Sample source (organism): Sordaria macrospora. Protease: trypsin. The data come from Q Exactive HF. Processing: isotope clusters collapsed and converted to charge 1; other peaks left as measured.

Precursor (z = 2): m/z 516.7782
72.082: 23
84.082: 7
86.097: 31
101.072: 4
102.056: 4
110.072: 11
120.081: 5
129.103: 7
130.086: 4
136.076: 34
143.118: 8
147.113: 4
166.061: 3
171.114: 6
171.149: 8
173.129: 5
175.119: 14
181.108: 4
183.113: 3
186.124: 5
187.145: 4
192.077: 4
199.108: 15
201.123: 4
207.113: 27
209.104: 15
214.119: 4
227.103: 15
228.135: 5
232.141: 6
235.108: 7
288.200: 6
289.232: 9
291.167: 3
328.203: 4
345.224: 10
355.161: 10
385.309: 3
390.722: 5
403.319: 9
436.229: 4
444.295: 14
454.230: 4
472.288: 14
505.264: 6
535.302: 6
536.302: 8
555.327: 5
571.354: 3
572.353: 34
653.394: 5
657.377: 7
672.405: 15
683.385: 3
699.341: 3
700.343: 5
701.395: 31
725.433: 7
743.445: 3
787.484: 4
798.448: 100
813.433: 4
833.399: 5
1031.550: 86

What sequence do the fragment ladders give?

Precursor m/z 516.7782 at 2+ works out to 1031.542 Da neutral mass.

Reading from the C-terminal end, the y series starts at water plus a proton (19.018):
y1 175.119: +156.101 = R
y2 232.141: +57.022 = G
y3 345.224: +113.083 = L/I
y4 444.295: +99.071 = V
y5 572.353: +128.058 = Q
y6 701.395: +129.042 = E
y7 798.448: +97.053 = P
Delta mass, final y ion to intact peptide (MH+): 234.10 = possibly A + Y, or F + S, or H + P

Sequence with mass gaps: <234.10>PEQVLGR. Read L as L or I.

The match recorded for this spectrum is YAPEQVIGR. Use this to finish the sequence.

234.10 Da is YA, whose residues add up to 234.100.
Calculated mass 1031.540 Da; observed 1031.542 Da.

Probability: 0.99
What each peak is:
72.082 → V immonium
86.097 → L/I immonium
101.072 → Q immonium
102.056 → E immonium
136.076 → Y immonium
143.118 → int IG-CO
171.114 → int IG
175.119 → y1
199.108 → int PE-CO
207.113 → a2
227.103 → int PE
228.135 → int QV
232.141 → y2
235.108 → b2
345.224 → y3
355.161 → int PEQ
390.722 → y7-H2O 2+
444.295 → y4
454.230 → int PEQV
555.327 → y5-NH3
572.353 → y5
683.385 → y6-H2O
701.395 → y6
798.448 → y7